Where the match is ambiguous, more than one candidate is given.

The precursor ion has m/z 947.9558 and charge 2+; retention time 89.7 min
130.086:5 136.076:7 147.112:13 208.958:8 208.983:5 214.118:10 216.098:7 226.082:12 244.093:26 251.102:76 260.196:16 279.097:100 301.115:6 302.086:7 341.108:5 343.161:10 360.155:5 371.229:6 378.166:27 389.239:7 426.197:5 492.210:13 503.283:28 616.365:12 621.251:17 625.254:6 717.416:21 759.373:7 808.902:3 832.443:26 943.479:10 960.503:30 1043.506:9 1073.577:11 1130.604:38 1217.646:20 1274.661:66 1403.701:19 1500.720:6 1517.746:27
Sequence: DYVNEGSGLQDTLNELK (prob. 99%)
Modifications: none | Species: Liquorilactobacillus hordei | Measured neutral mass: 1893.897 Da | Order not fixed by the main ion series: D1-Y2
Fragment ions: [(147.112, "y1"), (260.196, "y2"), (389.239, "y3"), (503.283, "y4"), (616.365, "y5"), (717.416, "y6"), (832.443, "y7"), (960.503, "y8"), (1073.577, "y9"), (1130.604, "y10"), (1217.646, "y11"), (1274.661, "y12"), (1403.701, "y13"), (1517.746, "y14"), (759.373, "y14^2"), (808.902, "y15^2"), (279.097, "b2"), (378.166, "b3"), (492.210, "b4"), (621.251, "b5"), (130.086, "y1-NH3"), (371.229, "y3-H2O"), (943.479, "y8-NH3"), (1500.720, "y14-NH3"), (360.155, "b3-H2O"), (251.102, "a2"), (214.118, "internal VN"), (216.098, "internal NE-CO"), (226.082, "internal NE-H2O"), (244.093, "internal NE"), (301.115, "internal NEG"), (343.161, "internal VNE"), (136.076, "Imm-Y")]

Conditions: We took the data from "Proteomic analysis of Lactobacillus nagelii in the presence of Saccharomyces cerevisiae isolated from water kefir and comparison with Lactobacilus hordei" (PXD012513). Sample conditions: organism: Liquorilactobacillus hordei; strain: TMW 1.1822; material: whole culture cells; treatment: none (single culture); time: 10 hour; medium: water kefir medium. The proteins underwent trypsin digestion. Peptides were fragmented with HCD and the spectra were recorded on Q Exactive HF.